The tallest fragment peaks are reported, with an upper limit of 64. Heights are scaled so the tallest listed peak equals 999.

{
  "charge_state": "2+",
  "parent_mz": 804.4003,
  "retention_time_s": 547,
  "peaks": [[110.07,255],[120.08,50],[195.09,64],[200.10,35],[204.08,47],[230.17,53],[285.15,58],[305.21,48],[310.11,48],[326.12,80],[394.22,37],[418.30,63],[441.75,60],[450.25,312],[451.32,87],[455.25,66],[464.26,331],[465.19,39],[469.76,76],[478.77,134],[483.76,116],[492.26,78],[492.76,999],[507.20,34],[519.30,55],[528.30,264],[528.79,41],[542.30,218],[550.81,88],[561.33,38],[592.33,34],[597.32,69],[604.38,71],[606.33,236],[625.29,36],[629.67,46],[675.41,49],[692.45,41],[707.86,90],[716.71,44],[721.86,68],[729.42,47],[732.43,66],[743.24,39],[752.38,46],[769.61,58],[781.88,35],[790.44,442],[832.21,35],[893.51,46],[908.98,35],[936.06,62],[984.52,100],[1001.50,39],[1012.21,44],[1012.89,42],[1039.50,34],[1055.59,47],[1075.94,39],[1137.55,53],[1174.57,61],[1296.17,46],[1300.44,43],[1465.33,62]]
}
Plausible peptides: {"(+304.21)-LWADHGVQAC(+57.02)F": "near certain, 99%"}
Mods: a TMTpro tag on the N-terminus and carbamidomethylation on C10 | Chemical formula: C67[13C]7H107N17[15N]2O19S | Theoretical neutral mass: 1606.7887 Da | Mass error: -1.6 ppm | From protein: Guanine nucleotide-binding protein G(i) subunit alpha-2 (GNAI2, P04899) | Protein's organism: Homo sapiens | Order not shown by the fragments: none
Fragment ions: 110.07 immonium H, 120.08 immonium F, 195.09 int HG, 200.10 int QA, 285.15 int GVQ, 305.21 intact tag, 310.11 int DHG, 326.12 y2, 418.30 b1, 455.25 b5-H2O(2+), 464.26 b5(2+), 483.76 b6-H2O(2+), 492.76 b6(2+), 507.20 y4-H2O, 542.30 b7(2+), 597.32 b8-H2O(2+), 604.38 b2, 606.33 b8(2+), 675.41 b3, 721.86 b10(2+), 790.44 b4, 984.52 b6

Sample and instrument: Taxonomy: Homo sapiens. Conditions of this sample: run type: fraction series; material: spinal cord tissue; extract: high-pH reversed-phase peptide fraction; fraction: 87. The peptides come from proteins digested with trypsin. Fragmentation: HCD; instrument: Orbitrap Astral.